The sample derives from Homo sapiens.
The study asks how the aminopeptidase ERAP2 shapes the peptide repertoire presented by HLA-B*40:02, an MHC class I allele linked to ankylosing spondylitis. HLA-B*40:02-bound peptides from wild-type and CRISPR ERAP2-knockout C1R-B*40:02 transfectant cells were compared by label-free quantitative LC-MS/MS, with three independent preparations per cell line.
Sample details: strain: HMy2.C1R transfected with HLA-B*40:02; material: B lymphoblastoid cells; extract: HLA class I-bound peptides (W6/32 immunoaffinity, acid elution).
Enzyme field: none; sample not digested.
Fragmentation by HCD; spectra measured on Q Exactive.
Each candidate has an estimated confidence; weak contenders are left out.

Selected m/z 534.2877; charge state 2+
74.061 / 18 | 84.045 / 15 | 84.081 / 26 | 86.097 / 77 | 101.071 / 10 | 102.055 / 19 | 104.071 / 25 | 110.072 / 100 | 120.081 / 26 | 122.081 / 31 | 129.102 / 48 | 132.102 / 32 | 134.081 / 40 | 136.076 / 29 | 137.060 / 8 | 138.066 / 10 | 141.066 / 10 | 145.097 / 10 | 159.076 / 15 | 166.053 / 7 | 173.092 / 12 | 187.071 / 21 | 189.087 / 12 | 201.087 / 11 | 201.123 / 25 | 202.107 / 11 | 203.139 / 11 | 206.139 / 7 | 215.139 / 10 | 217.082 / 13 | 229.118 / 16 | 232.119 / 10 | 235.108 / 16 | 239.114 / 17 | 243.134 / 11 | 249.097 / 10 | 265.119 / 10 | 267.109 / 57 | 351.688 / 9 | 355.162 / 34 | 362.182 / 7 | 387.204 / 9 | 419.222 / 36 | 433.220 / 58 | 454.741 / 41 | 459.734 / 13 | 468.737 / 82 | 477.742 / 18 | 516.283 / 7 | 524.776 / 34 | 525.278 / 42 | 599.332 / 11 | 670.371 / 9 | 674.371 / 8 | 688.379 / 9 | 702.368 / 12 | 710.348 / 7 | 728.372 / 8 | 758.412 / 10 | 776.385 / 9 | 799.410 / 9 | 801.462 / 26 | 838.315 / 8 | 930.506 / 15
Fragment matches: 132.102 -> y1, 203.139 -> y2, 688.379 -> y6, 801.462 -> y7, 930.506 -> y8, 267.109 -> b2, 702.368 -> b6, 351.688 -> b6²⁺, 433.220 -> b7²⁺, 468.737 -> b8²⁺, 249.097 -> b2-H2O, 362.182 -> b3-H2O, 459.734 -> b8-H2O²⁺, 239.114 -> a2, 674.371 -> a6, 525.278 -> parent-H2O²⁺, 215.139 -> int. EL-CO, 235.108 -> int. YA, 243.134 -> int. EL, 84.045 -> immonium E-H2O, 84.081 -> immonium K-NH3, 86.097 -> immonium L/I, 102.055 -> immonium E, 110.072 -> immonium H, 136.076 -> immonium Y
Likeliest peptide: HELKGHYAI [0.99]
PTMs: none; Elemental formula: C49H74N14O13; Protein match: E3 ubiquitin-protein ligase RNF216 (RNF216, Q9NWF9); Location: 395-403; Neutral mass: 1066.561 Da; Order taken from the database: K4-H6